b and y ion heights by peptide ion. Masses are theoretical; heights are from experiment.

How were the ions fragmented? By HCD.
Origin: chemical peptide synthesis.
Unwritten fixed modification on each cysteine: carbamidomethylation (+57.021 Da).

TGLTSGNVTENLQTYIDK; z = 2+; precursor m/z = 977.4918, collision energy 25
{147.11, 10} [y1];{159.08, 6} [b2];{262.14, 38} [y2]
{272.16, 20} [b3];{373.21, 25} [b4];{375.22, 32} [y3]
{460.24, 7} [b5];{517.26, 6} [b6];{538.29, 29} [y4]
{631.30, 10} [b7];{639.33, 36} [y5];{730.37, 39} [b8]
{767.39, 25} [y6];{791.39, 4} [y14++];{831.42, 7} [b9]
{841.92, 23} [y15++];{880.48, 12} [y7];{898.46, 9} [y16++]
{926.97, 1} [y17++];{960.46, 20} [b10];{994.52, 28} [y8]
{1074.51, 3} [b11];{1123.56, 26} [y9];{1187.59, 9} [b12]
{1224.61, 100} [y10];{1315.65, 6} [b13];{1323.68, 23} [y11]
{1416.70, 4} [b14];{1437.72, 13} [y12];{1494.74, 26} [y13]
{1579.76, 3} [b15];{1581.78, 30} [y14];{1682.82, 7} [y15]
{1692.84, 3} [b16]

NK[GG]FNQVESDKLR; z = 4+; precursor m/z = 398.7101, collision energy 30
{175.12, 41} [y1];{179.10, 4} [b2++];{208.65, 5} [y3++]
{266.17, 8} [y4++];{288.20, 34} [y2];{309.68, 26} [y5++]
{357.19, 45} [b2];{374.20, 41} [y6++];{416.30, 34} [y3]
{423.74, 48} [y7++];{487.77, 6} [y8++];{504.26, 20} [b3]
{531.32, 21} [y4];{544.79, 13} [y9++];{618.36, 91} [y5]
{747.40, 100} [y6];{846.47, 39} [y7];{974.53, 6} [y8]

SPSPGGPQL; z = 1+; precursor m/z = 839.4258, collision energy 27
{185.09, 3} [b2];{272.12, 1} [b3];{357.21, 19} [y3]
{369.18, 1} [b4];{414.23, 7} [y4];{426.20, 3} [b5]
{471.26, 2} [y5];{483.22, 9} [b6];{568.31, 100} [y6]
{580.27, 2} [b7];{655.34, 26} [y7];{708.33, 9} [b8]
{752.39, 5} [y8]

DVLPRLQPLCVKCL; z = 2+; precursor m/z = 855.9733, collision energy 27
{132.10, 1} [y1];{215.10, 23} [b2];{292.13, 50} [y2]
{328.19, 9} [b3];{411.75, 2} [b7++];{420.23, 50} [y3]
{460.27, 3} [b8++];{516.81, 6} [b9++];{519.30, 14} [y4]
{581.34, 6} [b5];{596.83, 13} [b10++];{646.36, 7} [b11++]
{679.33, 17} [y5];{692.38, 27} [y11++];{694.42, 7} [b6]
{710.41, 5} [b12++];{748.93, 15} [y12++];{790.43, 100} [b13++]
{792.41, 2} [y6];{798.46, 29} [y13++];{822.48, 84} [b7]
{889.46, 35} [y7];{919.54, 2} [b8];{1017.52, 2} [y8]
{1032.62, 30} [b9];{1192.65, 25} [b10];{1291.72, 48} [b11]
{1383.76, 8} [y11];{1419.81, 12} [b12]

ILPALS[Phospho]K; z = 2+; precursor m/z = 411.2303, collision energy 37
{147.11, 100} [y1];{227.18, 69} [b2];{314.11, 17} [y2]
{498.23, 14} [y4];{595.29, 40} [y5]

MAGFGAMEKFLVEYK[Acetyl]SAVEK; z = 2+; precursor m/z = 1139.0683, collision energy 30
{147.11, 18} [y1];{260.11, 19} [b3];{276.16, 51} [y2]
{375.22, 25} [y3];{446.26, 19} [y4];{533.29, 71} [y5]
{535.23, 44} [b6];{703.40, 26} [y6];{795.32, 15} [b8]
{866.46, 54} [y7];{923.41, 16} [b9];{935.98, 53} [y16++]
{995.50, 100} [y8];{1038.03, 69} [y18++];{1070.48, 27} [b10]
{1073.55, 16} [y19++];{1094.57, 74} [y9];{1183.56, 70} [b11]
{1207.66, 71} [y10];{1282.63, 54} [b12];{1354.73, 94} [y11]
{1411.67, 45} [b13];{1482.82, 50} [y12];{1611.86, 19} [y13]
{1742.90, 23} [y14]